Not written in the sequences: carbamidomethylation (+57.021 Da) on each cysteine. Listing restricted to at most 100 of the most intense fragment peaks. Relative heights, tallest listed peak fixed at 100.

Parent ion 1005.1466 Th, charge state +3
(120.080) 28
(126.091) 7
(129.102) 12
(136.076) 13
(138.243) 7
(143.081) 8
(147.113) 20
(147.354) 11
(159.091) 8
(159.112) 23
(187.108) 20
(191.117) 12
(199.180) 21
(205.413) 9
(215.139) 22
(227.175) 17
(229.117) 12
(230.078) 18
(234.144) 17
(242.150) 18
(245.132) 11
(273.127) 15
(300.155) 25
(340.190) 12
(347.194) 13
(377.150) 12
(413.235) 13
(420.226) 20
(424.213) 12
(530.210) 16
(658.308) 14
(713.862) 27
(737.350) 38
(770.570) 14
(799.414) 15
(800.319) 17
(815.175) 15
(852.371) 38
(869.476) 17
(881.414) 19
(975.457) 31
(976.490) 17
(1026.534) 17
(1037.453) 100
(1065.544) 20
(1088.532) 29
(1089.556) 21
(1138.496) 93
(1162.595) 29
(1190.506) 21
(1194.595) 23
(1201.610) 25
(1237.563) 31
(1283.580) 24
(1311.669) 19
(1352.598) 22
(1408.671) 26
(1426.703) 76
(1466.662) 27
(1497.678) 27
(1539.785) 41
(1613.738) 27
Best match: SVMGSGSLQQIIQAFNDVTGQDTTDWSK [confident]
Modified residues: none; Calculated mass: 3012.4135 Da; Backbone bonds with an ion: 15 of 27; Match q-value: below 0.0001; Residues whose order the peaks leave open: S1-V2, M3-Q10, Q13-A14, G20-Q21, T23-D25
Interpreted peaks:
m/z 1037.453: y9
m/z 1138.496: y10
m/z 852.371: y7
m/z 737.350: y6
m/z 1237.563: y11
m/z 975.457: b10
m/z 1088.532: b11
m/z 120.080: imm. F
m/z 1466.662: y13
m/z 1613.738: y14
m/z 1201.610: b12
m/z 159.112: a2
m/z 1352.598: y12
m/z 199.180: internal II-CO
m/z 420.226: y3
m/z 147.113: y1
m/z 187.108: b2
m/z 1311.669: b13-H2O
m/z 230.078: internal ND
m/z 242.150: internal LQ
m/z 234.144: y2
m/z 227.175: internal II
m/z 129.102: y1-H2O
m/z 159.091: imm. W

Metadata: Sample source (organism): Staphylococcus aureus. The protein sample was treated with trypsin for digestion. MS instrument: Orbitrap Fusion Lumos.